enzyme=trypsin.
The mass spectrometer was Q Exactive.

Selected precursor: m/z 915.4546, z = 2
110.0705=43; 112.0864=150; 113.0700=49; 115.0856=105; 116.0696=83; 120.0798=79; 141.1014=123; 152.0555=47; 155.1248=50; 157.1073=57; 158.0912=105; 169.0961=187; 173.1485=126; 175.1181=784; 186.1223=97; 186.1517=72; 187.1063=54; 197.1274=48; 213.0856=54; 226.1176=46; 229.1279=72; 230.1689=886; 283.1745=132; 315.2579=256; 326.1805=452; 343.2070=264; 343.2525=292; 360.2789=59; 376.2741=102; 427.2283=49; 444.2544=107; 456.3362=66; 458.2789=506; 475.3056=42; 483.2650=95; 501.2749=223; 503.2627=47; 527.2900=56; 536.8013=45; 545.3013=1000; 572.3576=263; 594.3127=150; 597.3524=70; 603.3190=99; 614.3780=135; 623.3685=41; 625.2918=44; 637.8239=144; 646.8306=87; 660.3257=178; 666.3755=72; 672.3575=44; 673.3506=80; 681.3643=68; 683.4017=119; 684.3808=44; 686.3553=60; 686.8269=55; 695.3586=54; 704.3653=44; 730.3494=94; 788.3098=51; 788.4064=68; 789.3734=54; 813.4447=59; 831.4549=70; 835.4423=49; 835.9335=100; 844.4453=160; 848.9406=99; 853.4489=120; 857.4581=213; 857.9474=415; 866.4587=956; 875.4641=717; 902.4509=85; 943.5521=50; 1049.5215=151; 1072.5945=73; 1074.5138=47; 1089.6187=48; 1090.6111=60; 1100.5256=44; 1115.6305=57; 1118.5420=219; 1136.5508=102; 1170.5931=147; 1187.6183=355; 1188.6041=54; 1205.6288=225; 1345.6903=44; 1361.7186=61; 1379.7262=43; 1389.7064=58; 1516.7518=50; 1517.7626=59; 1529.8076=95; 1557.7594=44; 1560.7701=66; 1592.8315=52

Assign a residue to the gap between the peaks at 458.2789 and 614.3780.
The gap amounts to 156.0991; the matching residue is arginine (R) at residue mass 156.1011.

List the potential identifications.
[+229.1629]-LDRS[+79.9663]FLEDTTPAR - near certain

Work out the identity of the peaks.
y1	175.1181
y3	343.2070
y4	444.2544
y5	545.3013
y6	660.3257
y7	789.3734
y8	902.4509
y9	1049.5215
b1	343.2525
b2	458.2789
b3	614.3780
y1-H2O	157.1073
y1-NH3	158.0912
y2-NH3	229.1279
y3-NH3	326.1805
y4-NH3	427.2283
y5-H2O	527.2900
y10-H3PO4	1118.5420
y11-H3PO4++	637.8239
b3-NH3	597.3524
b4-H3PO4	683.4017
b6-H3PO4	943.5521
b7-H3PO4	1072.5945
b7-H3PO4++	536.8013
b8-H3PO4	1187.6183
b8-H3PO4++	594.3127
b10-H3PO4	1389.7064
b10-H3PO4++	695.3586
a1	315.2579
p-H3PO4++	866.4587
int(PA-CO)	141.1014
int(PA)	169.0961
imm R-NH3	112.0864
imm F	120.0798
whole tag	230.1689

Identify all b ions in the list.
b1, b2 and b3.

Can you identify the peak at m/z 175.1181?
m/z 175.1181 is labelled y1, which refers to the last residue (R), charge 1+.

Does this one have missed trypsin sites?
Missed after R3; count 1.

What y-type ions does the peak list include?
y1, y3, y4, y5, y6, y7, y8 and y9.